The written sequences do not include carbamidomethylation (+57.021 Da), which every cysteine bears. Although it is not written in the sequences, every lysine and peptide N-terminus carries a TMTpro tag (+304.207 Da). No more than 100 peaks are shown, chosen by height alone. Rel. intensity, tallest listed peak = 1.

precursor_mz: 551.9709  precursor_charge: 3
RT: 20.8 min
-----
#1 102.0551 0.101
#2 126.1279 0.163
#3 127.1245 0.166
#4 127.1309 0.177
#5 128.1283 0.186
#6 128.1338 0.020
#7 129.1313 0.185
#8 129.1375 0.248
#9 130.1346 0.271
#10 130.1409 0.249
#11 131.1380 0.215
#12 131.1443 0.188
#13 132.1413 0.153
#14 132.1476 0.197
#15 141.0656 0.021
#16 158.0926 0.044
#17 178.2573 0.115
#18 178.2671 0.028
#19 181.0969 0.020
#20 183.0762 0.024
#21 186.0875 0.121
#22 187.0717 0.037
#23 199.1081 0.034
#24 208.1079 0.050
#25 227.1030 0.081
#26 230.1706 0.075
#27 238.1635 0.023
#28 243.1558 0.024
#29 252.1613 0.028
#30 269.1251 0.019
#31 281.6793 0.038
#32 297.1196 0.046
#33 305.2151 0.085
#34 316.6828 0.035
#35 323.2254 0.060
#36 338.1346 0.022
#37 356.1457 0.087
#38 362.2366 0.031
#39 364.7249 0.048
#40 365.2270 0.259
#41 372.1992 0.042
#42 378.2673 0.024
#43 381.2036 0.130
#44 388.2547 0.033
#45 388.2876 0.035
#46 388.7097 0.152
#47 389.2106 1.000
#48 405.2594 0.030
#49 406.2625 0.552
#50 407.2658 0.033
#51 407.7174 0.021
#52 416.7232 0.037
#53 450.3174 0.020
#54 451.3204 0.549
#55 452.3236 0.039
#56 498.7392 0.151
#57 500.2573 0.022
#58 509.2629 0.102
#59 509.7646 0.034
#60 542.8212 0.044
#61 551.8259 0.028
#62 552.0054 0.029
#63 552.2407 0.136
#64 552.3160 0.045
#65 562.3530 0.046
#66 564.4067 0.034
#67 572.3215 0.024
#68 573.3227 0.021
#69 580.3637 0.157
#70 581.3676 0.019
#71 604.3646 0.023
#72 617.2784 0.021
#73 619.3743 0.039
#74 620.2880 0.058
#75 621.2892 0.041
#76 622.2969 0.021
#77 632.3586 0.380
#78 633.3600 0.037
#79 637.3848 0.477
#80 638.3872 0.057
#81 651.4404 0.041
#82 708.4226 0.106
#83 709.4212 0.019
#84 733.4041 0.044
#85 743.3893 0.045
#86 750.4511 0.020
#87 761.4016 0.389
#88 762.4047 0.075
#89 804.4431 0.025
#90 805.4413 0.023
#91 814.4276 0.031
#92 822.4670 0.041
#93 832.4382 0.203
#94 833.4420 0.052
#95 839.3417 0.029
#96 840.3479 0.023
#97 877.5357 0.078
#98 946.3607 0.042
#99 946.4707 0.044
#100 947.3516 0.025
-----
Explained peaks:
451.32: y1
580.36: y2
637.38: y3
708.42: y4
822.47: y5
406.26: b1
632.36: b3
761.40: b4
832.44: b5
562.35: y2-H2O
281.68: y2-H2O^2
619.37: y3-H2O
743.39: b4-H2O
814.43: b5-H2O
378.27: a1
604.36: a3
733.40: a4
804.44: a5
158.09: int(AN-CO)
186.09: int(AN)
187.07: int(GE)
199.11: int(PE-CO)
227.10: int(PE)
338.13: int(PEE-H2O)
356.15: int(PEE)
102.06: immonium E
305.22: whole tag
126.13: tag reporter
127.12: tag reporter
127.13: tag reporter
128.13: tag reporter
128.13: tag reporter
129.13: tag reporter
129.14: tag reporter
130.13: tag reporter
130.14: tag reporter
131.14: tag reporter
131.14: tag reporter
132.14: tag reporter
132.15: tag reporter
407.27: b1 isotope
452.32: y1 isotope
581.37: y2 isotope
633.36: b3 isotope
638.39: y3 isotope
709.42: y4 isotope
762.40: b4 isotope
805.44: a5 isotope
833.44: b5 isotope
Leading candidate: TPEEANAGEK (prob. 0.99)
Monoisotopic mass: 1652.8867 Da
Intensity explained: 65%
Source protein: CapZ-interacting protein (Rcsd1, Q3UZA1)
Position in protein: 256-265
Species: Mus musculus
Residues whose order the peaks leave open: P2-E3

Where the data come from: Sample organism: Mus musculus. The sample: material: heart. Protein digestion was performed with trypsin. Note that the data were acquired on Orbitrap Fusion Lumos with HCD fragmentation.